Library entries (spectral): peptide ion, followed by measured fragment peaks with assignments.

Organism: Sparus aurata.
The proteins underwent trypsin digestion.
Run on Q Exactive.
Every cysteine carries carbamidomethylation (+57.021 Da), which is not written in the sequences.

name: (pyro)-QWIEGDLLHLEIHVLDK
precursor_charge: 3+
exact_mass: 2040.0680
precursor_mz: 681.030
mz: [147.113, 215.139, 243.134, 251.150, 262.139, 270.123, 283.041, 286.139, 298.118, 302.097, 375.223, 383.208, 411.203, 415.180, 474.292, 479.262, 493.276, 536.283, 552.313, 578.329, 579.299, 592.346, 611.349, 647.311, 665.322, 724.435, 729.403, 751.420, 778.410, 806.937, 815.943, 843.487, 853.475, 907.452, 945.109, 957.515, 966.561, 1002.530, 1020.532, 1103.621]
ab: [879, 386, 304, 347, 911, 981, 332, 379, 885, 391, 1000, 428, 428, 239, 385, 248, 394, 250, 659, 309, 263, 428, 531, 237, 332, 446, 340, 714, 462, 543, 804, 257, 735, 302, 266, 362, 849, 247, 353, 687]
ion: ["y_1", "internal IE-CO", "internal IE", "internal LH", "y_2", "a_2", null, "internal GDL", "b_2", "internal EGD", "y_3", "a_3", "b_3", "internal IEGD", "y_4", "internal DLLH", "internal LHLE", null, "y_9^2", null, null, null, "y_5", null, null, "y_6", null, "y_13^2", null, "y_14-H2O^2", "y_14^2", null, "y_7", null, null, null, "y_8", null, null, "y_9"]
Probability: 0.99

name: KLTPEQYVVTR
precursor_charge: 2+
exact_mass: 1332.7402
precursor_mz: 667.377
mz: [92.490, 100.347, 116.849, 129.102, 144.407, 149.105, 159.275, 174.896, 175.119, 184.447, 184.706, 185.129, 187.144, 215.139, 242.186, 270.477, 276.166, 291.682, 297.516, 338.462, 343.232, 359.028, 390.873, 442.250, 547.289, 552.050, 604.339, 637.367, 736.289, 759.667, 874.061, 878.411, 916.429, 991.519]
ab: [299, 130, 137, 732, 185, 143, 137, 154, 239, 141, 127, 190, 390, 398, 203, 145, 153, 149, 145, 152, 279, 406, 162, 179, 231, 188, 253, 272, 207, 168, 166, 221, 225, 1000]
ion: [null, null, null, null, null, null, null, null, "y_1", null, null, null, null, null, "b_2", null, "y_2", null, null, null, "b_3", null, null, null, null, null, null, "y_5", null, null, null, null, null, "y_8"]
Probability: 0.99

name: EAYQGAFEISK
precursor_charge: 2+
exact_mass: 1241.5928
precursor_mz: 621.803
mz: [86.097, 87.357, 89.155, 101.071, 113.965, 115.872, 120.081, 127.566, 129.102, 133.551, 136.075, 146.961, 172.790, 173.092, 181.097, 201.087, 234.144, 251.059, 277.117, 283.039, 292.128, 318.143, 322.851, 405.175, 422.746, 442.258, 476.269, 613.866, 645.230, 669.371, 694.373, 751.394, 862.424, 867.859, 1233.930]
ab: [142, 54, 50, 64, 47, 46, 186, 47, 189, 48, 1000, 52, 63, 136, 159, 145, 187, 56, 51, 79, 108, 65, 54, 77, 54, 79, 74, 53, 53, 57, 75, 461, 152, 57, 62]
ion: ["imm. L/I", null, null, "imm. Q", null, null, "imm. F", null, "y_1-H2O", null, "imm. Y", null, null, "a_2", null, "b_2", "y_2", null, "internal FE", null, "internal YQ", null, null, "internal GAFE", null, null, "y_4", null, null, null, "y_6", "y_7", "y_8-NH3", null, null]
Probability: 0.99

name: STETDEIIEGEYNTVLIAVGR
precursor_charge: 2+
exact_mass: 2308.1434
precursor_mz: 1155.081
mz: [159.091, 171.077, 175.119, 189.087, 196.553, 204.087, 216.623, 217.081, 231.098, 232.140, 245.077, 256.225, 331.207, 346.124, 358.160, 402.246, 459.208, 475.167, 515.329, 516.192, 534.202, 627.224, 628.412, 645.236, 663.247, 727.479, 740.306, 758.320, 776.331, 942.569, 974.477, 1105.635, 1234.678, 1291.699, 1402.735, 1420.743, 1433.372, 1533.825, 1646.910, 2180.413]
ab: [85, 114, 146, 78, 68, 77, 97, 76, 88, 312, 75, 68, 106, 226, 100, 585, 104, 103, 265, 145, 92, 154, 319, 197, 264, 111, 128, 119, 167, 126, 68, 269, 185, 1000, 108, 854, 70, 903, 209, 91]
ion: [null, "b_2-H2O", "y_1", "b_2", null, null, null, "internal TD", "internal TE", "y_2", "internal DE", null, "y_3", "internal ETD", "internal DEI", "y_4", "internal TDEI", "internal ETDE", "y_5", "b_5-H2O", "b_5", null, "y_6", "b_6-H2O", "b_6", "y_7", null, "b_7-H2O", "b_7", "y_9", null, "y_10", "y_11", "y_12", "y_13-H2O", "y_13", null, "y_14", "y_15", null]
Probability: 0.99